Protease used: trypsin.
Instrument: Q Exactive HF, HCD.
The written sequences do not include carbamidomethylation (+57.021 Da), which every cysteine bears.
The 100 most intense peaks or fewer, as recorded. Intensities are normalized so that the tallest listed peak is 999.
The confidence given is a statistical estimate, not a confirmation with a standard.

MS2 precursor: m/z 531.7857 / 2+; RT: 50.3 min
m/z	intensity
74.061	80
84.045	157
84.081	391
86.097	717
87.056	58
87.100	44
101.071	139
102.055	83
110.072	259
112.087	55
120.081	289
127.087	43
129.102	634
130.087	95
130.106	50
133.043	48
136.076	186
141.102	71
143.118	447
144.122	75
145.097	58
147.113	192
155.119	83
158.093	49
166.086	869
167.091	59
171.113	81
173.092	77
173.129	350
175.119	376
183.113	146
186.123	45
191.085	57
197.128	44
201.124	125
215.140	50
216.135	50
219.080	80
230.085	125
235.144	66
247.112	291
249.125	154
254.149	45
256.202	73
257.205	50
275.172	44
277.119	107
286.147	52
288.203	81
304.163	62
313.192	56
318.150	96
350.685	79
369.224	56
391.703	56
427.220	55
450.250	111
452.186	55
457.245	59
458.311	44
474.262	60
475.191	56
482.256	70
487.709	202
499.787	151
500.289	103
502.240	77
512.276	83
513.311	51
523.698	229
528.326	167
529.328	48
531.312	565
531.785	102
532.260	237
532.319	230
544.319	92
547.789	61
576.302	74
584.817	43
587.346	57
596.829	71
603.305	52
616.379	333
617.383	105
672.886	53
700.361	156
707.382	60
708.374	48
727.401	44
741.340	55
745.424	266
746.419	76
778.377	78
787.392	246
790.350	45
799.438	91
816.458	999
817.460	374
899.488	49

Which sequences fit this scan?
VM(ox)AEGTAVLR, very high, 99%

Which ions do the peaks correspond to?
816.458 is y8 | 86.097 is L/I immonium | 175.119 is y1 | 817.460 is y8+i | 616.379 is y6 | 247.112 is b2 | 745.424 is y7 | 84.045 is E-H2O immonium | 499.787 is precursor-CH4SO^2 | 183.113 is b2-CH4SO | 450.250 is y9-CH4SO^2 | 617.383 is y6+i | 500.289 is precursor-CH4SO^2+i | 531.785 is precursor^2 | 318.150 is b3 | 799.438 is y8-NH3 | 102.055 is E immonium | 288.203 is y2 | 74.061 is T immonium | 482.256 is y9^2 | 112.087 is R-NH3 immonium | 158.093 is y1-NH3 | 254.149 is b3-CH4SO | 458.311 is y4 | 87.100 is L/I immonium+i

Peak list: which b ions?
b2 and b3.

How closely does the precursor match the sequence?
The deviation from the calculated m/z of 531.7842 is +2.7 ppm.